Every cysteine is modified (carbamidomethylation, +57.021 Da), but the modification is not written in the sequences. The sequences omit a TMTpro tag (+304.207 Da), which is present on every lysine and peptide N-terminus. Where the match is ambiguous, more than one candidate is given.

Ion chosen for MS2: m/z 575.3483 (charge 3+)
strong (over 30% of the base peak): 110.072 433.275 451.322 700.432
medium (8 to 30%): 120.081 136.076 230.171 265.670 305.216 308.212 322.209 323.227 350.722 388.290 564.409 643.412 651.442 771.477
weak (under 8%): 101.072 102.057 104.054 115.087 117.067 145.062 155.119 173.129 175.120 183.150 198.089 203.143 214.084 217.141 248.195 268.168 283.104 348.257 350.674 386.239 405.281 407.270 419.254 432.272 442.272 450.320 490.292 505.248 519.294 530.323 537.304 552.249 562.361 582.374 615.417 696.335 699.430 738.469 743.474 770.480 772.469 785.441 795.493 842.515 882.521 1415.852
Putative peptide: QPLGAASGSSLK [0.99]
Elemental formula: C63[13C]14H132N16[15N]4O23; Calculated mass: 1723.0125 Da; Explained intensity: 55%; Cleavages seen: 11 of 11; Source protein: Nuclear receptor coactivator 5 (Ncoa5, Q91W39); Taxon: Mus musculus; Neutral mass: 1723.023 Da
What each peak is:
451.322 → y1
564.409 → y2
651.442 → y3
738.469 → y4
795.493 → y5
882.521 → y6
433.275 → b1
530.323 → b2
643.412 → b3
700.432 → b4
771.477 → b5
842.515 → b6
405.281 → a1
615.417 → a3
743.474 → a5
117.067 → internal SG-CO
145.062 → internal SG
268.168 → internal PLG
101.072 → immonium Q
305.216 → cleaved tag

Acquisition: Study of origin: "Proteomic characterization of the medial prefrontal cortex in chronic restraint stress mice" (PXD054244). The analysed material came from Mus musculus. Conditions of this sample: material: medial prefrontal cortex. Digest: trypsin. The experiment used Orbitrap Fusion Lumos as its mass spectrometer.